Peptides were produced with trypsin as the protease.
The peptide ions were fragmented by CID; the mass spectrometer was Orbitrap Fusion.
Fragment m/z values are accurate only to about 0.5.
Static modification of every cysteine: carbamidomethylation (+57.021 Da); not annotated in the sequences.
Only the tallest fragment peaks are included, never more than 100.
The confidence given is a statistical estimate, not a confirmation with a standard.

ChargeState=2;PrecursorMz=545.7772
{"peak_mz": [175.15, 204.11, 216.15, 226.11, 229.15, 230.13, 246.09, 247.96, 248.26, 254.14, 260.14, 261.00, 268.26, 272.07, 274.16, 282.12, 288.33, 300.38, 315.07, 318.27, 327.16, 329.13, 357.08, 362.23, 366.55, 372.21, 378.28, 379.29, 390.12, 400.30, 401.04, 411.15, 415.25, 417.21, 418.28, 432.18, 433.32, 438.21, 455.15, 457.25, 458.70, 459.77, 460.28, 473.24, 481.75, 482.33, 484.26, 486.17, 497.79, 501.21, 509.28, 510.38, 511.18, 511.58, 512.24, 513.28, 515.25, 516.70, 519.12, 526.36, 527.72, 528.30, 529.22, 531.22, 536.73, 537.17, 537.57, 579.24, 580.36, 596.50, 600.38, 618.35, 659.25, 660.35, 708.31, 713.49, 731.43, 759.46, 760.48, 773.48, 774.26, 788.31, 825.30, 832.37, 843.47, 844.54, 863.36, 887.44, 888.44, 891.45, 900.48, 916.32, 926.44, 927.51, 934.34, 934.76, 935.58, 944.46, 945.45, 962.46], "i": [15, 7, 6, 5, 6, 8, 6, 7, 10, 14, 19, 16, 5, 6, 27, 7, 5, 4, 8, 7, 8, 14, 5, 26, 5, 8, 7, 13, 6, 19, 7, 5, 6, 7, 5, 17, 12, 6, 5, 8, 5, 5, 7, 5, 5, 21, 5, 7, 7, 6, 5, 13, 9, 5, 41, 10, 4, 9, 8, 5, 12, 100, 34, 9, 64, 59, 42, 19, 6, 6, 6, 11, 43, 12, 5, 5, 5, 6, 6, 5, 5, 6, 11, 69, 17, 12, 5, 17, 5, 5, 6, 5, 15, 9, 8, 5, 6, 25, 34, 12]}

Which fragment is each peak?
y2 248.26; y4 432.18; y5 579.24; y6 708.31; y8 934.34; b2 254.14; b4 512.24; b5 659.25; b7 843.47; b8 944.46; y2-18 230.13; b7-18 825.30; b8-18 926.44; a2 226.11; a4 484.26; parent-18^2 536.73; b4 13C 513.28; y5 13C 580.36; b5 13C 660.35; b8-18 13C 927.51

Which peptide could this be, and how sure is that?
RPEEFPSTK - very strong